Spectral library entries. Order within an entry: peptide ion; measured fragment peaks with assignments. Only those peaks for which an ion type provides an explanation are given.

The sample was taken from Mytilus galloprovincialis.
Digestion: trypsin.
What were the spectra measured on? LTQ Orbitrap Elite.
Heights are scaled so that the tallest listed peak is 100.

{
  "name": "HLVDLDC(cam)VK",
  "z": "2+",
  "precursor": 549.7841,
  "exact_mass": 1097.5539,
  "peak_mz": [110.0710,129.1024,130.0860,147.1127,223.1552,246.1814,251.1500,328.1873,332.2088,406.2134,465.2465,693.3559,749.3489,848.4214,853.3857,961.5048],
  "intensity": [100,21,11,12,37,6,24,8,9,7,6,17,5,9,5,13],
  "label": ["H immonium","y1-H2O","y1-NH3","y1","a2","y2","b2","LVD internal","b3-H2O","y3","b4","b6","y6","y7","b7","y8"]
}
Reliability: 0.99

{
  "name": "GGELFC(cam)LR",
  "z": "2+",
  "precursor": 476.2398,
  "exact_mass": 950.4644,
  "peak_mz": [102.0548,115.0504,120.0809,133.0430,158.0927,175.1190,244.0925,271.1772,288.2036,448.2347,595.3030,708.3889],
  "intensity": [73,40,62,26,17,39,48,22,26,55,100,52],
  "label": ["E immonium","b2","F immonium","C(cam) immonium","y1-NH3","y1","b3","y2-NH3","y2","y3","y4","y5"]
}
Reliability: 0.99